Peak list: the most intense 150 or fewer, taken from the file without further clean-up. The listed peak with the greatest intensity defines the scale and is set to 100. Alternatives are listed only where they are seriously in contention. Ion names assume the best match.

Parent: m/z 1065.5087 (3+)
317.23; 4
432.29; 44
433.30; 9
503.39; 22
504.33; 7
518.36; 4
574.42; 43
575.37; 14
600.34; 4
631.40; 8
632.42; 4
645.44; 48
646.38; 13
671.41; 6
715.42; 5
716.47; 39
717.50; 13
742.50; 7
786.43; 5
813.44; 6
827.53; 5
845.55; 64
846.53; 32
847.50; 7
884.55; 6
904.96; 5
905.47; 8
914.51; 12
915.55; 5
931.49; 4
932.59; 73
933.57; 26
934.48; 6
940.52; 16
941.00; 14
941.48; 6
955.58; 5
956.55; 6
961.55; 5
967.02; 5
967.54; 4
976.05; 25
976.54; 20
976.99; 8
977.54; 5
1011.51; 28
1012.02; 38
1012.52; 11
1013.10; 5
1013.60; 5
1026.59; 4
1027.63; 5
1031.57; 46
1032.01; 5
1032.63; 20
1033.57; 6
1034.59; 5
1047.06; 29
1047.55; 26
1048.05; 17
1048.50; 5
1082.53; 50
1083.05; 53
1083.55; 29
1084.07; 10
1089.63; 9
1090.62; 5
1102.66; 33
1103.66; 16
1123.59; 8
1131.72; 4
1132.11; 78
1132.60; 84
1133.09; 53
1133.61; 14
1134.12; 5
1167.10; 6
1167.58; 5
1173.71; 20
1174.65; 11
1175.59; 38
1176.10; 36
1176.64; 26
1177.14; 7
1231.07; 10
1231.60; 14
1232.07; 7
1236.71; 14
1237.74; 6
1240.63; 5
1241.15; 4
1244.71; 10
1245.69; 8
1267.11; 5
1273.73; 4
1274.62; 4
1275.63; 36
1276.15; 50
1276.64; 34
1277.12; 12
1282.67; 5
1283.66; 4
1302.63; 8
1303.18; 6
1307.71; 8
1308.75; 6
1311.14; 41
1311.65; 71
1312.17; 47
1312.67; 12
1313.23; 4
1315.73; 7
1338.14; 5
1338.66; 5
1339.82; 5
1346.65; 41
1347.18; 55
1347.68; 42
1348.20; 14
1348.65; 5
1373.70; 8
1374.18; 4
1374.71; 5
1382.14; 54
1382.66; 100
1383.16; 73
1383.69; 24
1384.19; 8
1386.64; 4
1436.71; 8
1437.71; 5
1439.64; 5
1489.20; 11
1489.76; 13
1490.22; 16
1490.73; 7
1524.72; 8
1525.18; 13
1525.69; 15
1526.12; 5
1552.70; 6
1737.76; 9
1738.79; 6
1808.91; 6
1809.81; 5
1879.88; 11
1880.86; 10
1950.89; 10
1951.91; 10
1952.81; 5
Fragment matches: 317.23 (y3 +VAK) | 432.29 (y4 +D) | 503.39 (y5 +A) | 574.42 (y6 +A) | 645.44 (y7 +A) | 716.47 (y8 +A) | 845.55 (y9 +E) | 932.59 (y10 +S) | 1031.57 (y11 +V) | 1102.66 (y12 +A) | 1173.71 (y13 +A) | 1244.71 (y14 +A) | 1315.73 (y15 +A) | 1282.67 (y28^2) | 518.36 (b5) | 631.40 (b6 +I) | 961.55 (b10) | 1089.63 (b11 +Q) | 1236.71 (b12 +F) | 1307.71 (b13 +A) | 1436.71 (b14 +E) | 1737.76 (b17 +DGE) | 1808.91 (b18 +A) | 904.96 (b18^2) | 1879.88 (b19 +A) | 940.52 (b19^2) | 1950.89 (b20 +A) | 976.05 (b20^2) | 1011.51 (b21^2 +A) | 1047.06 (b22^2 +A) | 1082.53 (b23^2 +A) | 1132.11 (b24^2 +V) | 1275.63 (b27^2 +SEA) | 1311.14 (b28^2 +A) | 1346.65 (b29^2 +A) | 1382.14 (b30^2 +A) | 1525.18 (b33^2 +DVA) | 827.53 (y9-H2O) | 914.51 (y10-H2O) | 931.49 (b19-H2O^2) | 967.02 (b20-H2O^2) | 1231.07 (b26-H2O^2) | 433.30 (y4 isotope) | 504.33 (y5 isotope) | 575.37 (y6 isotope) | 632.42 (b6 isotope) | 646.38 (y7 isotope) | 717.50 (y8 isotope) | 1090.62 (b11 isotope) | 1103.66 (y12 isotope) | 1174.65 (y13 isotope) | 1237.74 (b12 isotope) | 1245.69 (y14 isotope) | 1308.75 (b13 isotope) | 1437.71 (b14 isotope) | 1738.79 (b17 isotope) | 1809.81 (b18 isotope) | 1880.86 (b19 isotope) | 1951.91 (b20 isotope)
Assignment: AEFGLIGSADQFAEDGEAAAAAAVSEAAAADVAK
Conf.: firm, 99%
Other contenders: -
Mods: none; Chemical formula: C137H212N36O52; Intensity explained: 44%; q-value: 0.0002; Source protein: Protein RecA (recA, Q8G4G9); Neutral mass: 3193.504 Da; Residues the ladder does not order: A1-L5, G7-D10, D15-E17, V32-A33

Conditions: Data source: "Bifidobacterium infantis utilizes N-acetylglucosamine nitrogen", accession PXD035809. Species in the dataset: Bifidobacterium longum subsp. infantis and Bifidobacterium longum subsp. infantis ATCC 15697 = JCM 1222 = DSM 20088. Mid-exponential cell pellets, PBS-washed, lysed in SDS and sonicated; S-Trap reduction, alkylation and trypsin digestion; ZipTip C18 cleanup; Easy-nLC 1000 nanoLC on Orbitrap Fusion, label-free, PEAKS search with 15N as a variable modification. Experimental condition: strain: ATCC 15697 (UMA 272); material: cells; medium: modified MRS with L-cysteine 0.03% only; time: mid-exponential phase. The peptides come from proteins digested with trypsin. What were the spectra measured on? Orbitrap Fusion. Low-resolution MS/MS; allow 0.5 m/z on fragment masses.